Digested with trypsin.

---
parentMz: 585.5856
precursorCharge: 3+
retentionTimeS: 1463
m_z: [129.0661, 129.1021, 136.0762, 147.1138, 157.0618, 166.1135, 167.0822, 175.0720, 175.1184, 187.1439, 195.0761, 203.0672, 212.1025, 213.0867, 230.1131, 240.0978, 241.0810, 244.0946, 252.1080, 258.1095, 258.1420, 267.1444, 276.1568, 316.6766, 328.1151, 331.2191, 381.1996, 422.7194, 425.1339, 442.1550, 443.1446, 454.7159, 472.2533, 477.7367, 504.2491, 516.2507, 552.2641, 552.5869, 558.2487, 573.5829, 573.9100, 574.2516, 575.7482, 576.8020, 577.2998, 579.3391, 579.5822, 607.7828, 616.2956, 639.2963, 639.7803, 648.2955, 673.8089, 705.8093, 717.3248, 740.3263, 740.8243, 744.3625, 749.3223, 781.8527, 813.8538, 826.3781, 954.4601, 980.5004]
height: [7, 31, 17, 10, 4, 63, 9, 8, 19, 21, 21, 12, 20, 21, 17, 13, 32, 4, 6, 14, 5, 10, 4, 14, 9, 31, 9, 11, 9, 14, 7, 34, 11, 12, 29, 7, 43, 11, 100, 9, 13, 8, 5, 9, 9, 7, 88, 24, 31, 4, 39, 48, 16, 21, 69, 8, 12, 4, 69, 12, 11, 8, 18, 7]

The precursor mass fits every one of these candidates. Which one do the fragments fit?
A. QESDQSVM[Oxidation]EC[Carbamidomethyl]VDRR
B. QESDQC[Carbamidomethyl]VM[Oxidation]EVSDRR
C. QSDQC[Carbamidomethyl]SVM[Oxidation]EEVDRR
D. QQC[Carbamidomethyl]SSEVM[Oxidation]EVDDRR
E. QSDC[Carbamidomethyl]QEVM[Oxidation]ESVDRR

Chosen: B (QESDQC[Carbamidomethyl]VM[Oxidation]EVSDRR). Matched ions (b and y): 8 for A, 13 for B, 4 for C, 4 for D and 8 for E.

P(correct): 0.99
Peak labels:
166.1135 y2++
175.0720 int. SD-CO
175.1184 y1+
203.0672 int. SD
230.1131 a2+
240.0978 b2-H2O+
241.0810 b2-NH3+
244.0946 int. DQ
258.1095 b2+
258.1420 y4-H2O++
267.1444 y4++
316.6766 y5++
328.1151 b3-NH3+
331.2191 y2+
381.1996 y6++
422.7194 y7-CH4SO++
442.1550 b4-H2O+
443.1446 b4-NH3+
454.7159 y7++
472.2533 y8-CH4SO++
504.2491 y8++
516.2507 y4-NH3+
575.7482 y9-NH3++
579.5822 precursor-H2O+++
616.2956 y10-CH4SO++
639.2963 y10-H2O++
639.7803 y10-NH3++
648.2955 y10++
673.8089 y11-CH4SO++
705.8093 y11++
717.3248 y12-CH4SO++
740.3263 y12-H2O++
740.8243 y12-H2O++ 13C
744.3625 y6-NH3+
749.3223 y12++
813.8538 y13++